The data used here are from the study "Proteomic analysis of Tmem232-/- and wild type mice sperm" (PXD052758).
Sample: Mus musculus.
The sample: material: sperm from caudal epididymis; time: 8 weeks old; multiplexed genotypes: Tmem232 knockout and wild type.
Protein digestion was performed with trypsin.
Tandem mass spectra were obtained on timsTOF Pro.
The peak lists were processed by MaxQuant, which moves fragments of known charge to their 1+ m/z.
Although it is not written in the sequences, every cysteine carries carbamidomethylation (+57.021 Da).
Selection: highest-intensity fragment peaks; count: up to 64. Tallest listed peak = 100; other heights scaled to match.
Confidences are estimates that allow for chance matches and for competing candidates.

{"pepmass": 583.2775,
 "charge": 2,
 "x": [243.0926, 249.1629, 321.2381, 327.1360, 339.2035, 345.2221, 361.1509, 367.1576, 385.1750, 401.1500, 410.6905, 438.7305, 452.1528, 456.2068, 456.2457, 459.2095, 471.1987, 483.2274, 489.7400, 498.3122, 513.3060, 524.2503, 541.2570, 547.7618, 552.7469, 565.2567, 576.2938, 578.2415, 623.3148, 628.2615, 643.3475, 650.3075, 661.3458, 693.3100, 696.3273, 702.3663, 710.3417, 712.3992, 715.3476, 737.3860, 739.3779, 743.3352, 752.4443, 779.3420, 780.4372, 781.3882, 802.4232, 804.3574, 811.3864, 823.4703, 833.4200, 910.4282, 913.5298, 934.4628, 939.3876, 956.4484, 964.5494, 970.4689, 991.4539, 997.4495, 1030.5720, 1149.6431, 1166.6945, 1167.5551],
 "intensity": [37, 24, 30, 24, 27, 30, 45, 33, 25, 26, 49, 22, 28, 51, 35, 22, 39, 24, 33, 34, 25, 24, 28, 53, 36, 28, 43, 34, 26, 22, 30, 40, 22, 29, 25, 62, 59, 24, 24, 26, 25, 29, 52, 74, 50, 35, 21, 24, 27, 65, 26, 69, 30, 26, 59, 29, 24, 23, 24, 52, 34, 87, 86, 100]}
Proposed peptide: APSEASFSDVR
Conf.: secure
Formula: C49H76N14O19; Monoisotopic mass: 1164.5411 Da; Error: -0.6 ppm; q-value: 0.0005; Protein match: Conserved oligomeric Golgi complex subunit 3 (Cog3, Q8CI04); Protein's organism: Mus musculus; Neutral mass: 1164.540 Da; Order taken from the database: F7-V10
Fragment assignments: y(5) at 623.31, y(6) at 710.34, y(7) at 781.39, y(8) at 910.43, y(9) at 997.45, y(10)^2+ at 547.76, b(4) at 385.18, b(5) at 456.21, b(10) at 991.45, y(6)-NH3 at 693.31, b(4)-H2O at 367.16